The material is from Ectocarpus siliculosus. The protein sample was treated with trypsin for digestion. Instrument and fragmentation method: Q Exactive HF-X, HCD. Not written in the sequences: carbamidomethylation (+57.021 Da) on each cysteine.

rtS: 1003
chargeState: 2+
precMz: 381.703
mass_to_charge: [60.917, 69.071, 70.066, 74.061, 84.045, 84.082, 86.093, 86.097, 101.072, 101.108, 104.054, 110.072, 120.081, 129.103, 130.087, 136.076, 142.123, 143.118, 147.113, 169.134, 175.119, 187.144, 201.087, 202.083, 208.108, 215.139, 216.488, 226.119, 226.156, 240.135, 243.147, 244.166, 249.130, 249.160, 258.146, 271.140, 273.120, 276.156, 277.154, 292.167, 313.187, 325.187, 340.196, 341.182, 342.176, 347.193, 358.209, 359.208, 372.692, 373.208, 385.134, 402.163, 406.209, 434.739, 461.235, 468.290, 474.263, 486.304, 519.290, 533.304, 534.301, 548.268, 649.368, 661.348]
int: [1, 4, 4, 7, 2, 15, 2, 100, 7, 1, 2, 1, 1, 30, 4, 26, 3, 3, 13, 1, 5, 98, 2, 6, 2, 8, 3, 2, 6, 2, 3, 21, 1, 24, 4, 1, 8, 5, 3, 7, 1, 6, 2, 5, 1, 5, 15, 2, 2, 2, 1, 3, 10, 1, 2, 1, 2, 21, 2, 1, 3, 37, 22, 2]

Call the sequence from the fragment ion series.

Precursor: m/z 381.703; charge: 2+; neutral mass: 761.391 Da.

From a start of water plus a proton (19.018), the y ions read from the C-terminal end:
y1 147.113: +128.095 = K
y2 276.156: +129.043 = E
y3 347.193: +71.037 = A
y4 461.235: +114.042 = N
y5 548.268: +87.033 = S
y6 661.348: +113.080 = L/I
MH+ minus the last y ion: 101.05 = T

The spectrum is assigned to TISNAEK, calculated mass 761.392 Da. These steps cannot tell L from I.

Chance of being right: 99%
Peak identities: 74.061: a1; 84.045: imm. E-H2O; 84.082: imm. K-NH3; 86.097: imm. L/I; 101.108: imm. K; 129.103: y1-H2O; 130.087: y1-NH3; 147.113: y1; 187.144: a2; 201.087: int. AE; 202.083: int. SN; 215.139: b2; 258.146: y2-H2O; 273.120: int. SNA; 276.156: y2; 347.193: y3; 402.163: int. SNAE; 461.235: y4; 548.268: y5; 661.348: y6